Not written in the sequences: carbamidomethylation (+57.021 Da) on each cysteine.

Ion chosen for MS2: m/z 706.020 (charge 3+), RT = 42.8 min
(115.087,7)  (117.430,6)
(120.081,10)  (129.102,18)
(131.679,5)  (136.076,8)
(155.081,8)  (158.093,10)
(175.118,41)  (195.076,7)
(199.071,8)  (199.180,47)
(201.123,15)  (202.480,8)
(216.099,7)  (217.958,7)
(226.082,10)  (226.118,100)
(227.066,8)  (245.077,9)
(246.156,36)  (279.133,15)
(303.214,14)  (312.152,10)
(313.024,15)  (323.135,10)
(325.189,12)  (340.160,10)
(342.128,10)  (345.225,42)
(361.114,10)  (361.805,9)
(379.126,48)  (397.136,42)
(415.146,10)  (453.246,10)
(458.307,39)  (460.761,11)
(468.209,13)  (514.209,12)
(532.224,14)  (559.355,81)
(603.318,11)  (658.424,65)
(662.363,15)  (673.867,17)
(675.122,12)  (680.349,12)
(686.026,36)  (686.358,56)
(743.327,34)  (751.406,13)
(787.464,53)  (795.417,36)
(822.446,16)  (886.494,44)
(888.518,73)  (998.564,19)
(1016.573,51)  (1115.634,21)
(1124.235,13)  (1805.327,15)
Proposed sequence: EDSTVENPQVQTEVTLVAR with an M+1 precursor
Probability correct: 0.60
Close rivals: EDSTVEN[Deamidated]PQVQTEVTLVAR (0.20); EDSTVENPQ[Deamidated]VQTEVTLVAR (0.10)
Protein match: RUN and FYVE domain-containing protein 4 (RUFY4, Q6ZNE9); Position in protein: 384-402; Observed mass: 2115.038 Da (M+1 peak)
Peak identities under the best match: int(PQ) = 226.118, y5 = 559.355, y8 = 888.518, y6 = 658.424, y7 = 787.464, y9 = 1016.573, y3 = 345.225, y1 = 175.118, y4 = 458.307, y2 = 246.156, y10 = 1115.634, y9-H2O = 998.564, y12-NH3(2+) = 662.363, int(TV) = 201.123, b5 = 532.224, b5-H2O = 514.209, int(PQV) = 325.189, int(NPQ) = 340.160, b4-H2O = 415.146, int(PQVQ) = 453.246, y1-NH3 = 158.093, b2 = 245.077, b2-H2O = 227.066

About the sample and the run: Species sampled: Homo sapiens. Enzymatic digestion was performed using trypsin. Fragmentation used: HCD.